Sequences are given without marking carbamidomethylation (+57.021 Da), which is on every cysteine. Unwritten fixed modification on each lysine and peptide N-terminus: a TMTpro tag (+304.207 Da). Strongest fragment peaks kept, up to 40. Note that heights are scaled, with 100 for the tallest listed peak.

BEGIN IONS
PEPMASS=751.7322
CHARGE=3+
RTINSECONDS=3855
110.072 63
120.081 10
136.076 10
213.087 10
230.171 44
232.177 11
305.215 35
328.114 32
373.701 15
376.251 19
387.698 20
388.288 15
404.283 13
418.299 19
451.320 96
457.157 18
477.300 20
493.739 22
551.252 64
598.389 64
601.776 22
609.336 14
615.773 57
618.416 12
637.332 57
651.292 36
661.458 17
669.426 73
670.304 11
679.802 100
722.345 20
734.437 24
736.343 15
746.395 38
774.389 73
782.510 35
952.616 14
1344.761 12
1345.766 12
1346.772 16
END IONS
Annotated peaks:
ion	m/z
b10²⁺	679.802
y1	451.320
b4	774.389
y3	669.426
b7²⁺	551.252
y2	598.389
Imm-H	110.072
b8²⁺	615.773
b3	637.332
a4	746.395
b9²⁺	651.292
y4	782.510
tag ion	305.215
internal PDD	328.114
b6²⁺	493.739
b4²⁺	387.698
b2	477.300
b1	376.251
internal PDDE	457.157
b11²⁺	736.343
a3	609.336
y6	952.616
Imm-F	120.081
internal PD	213.087
Peptide: ATCHPDDEAGLLAFK
Confidence: 0.99
PTMs: only the fixed ones
Chemical formula: C87[13C]14H159N21[15N]4O30S
Error: -0.4 ppm
Matched intensity: 78%
Backbone bonds with an ion: 13 of 14
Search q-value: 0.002
Observed mass: 2252.175 Da

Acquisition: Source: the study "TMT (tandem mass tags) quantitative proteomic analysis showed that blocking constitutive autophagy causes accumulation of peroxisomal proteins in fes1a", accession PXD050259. Source organism: Arabidopsis thaliana. Sample conditions: material: seedlings; medium: MS solid medium. Enzymatic digestion was performed using trypsin. Data were collected with HCD fragmentation on Q Exactive HF.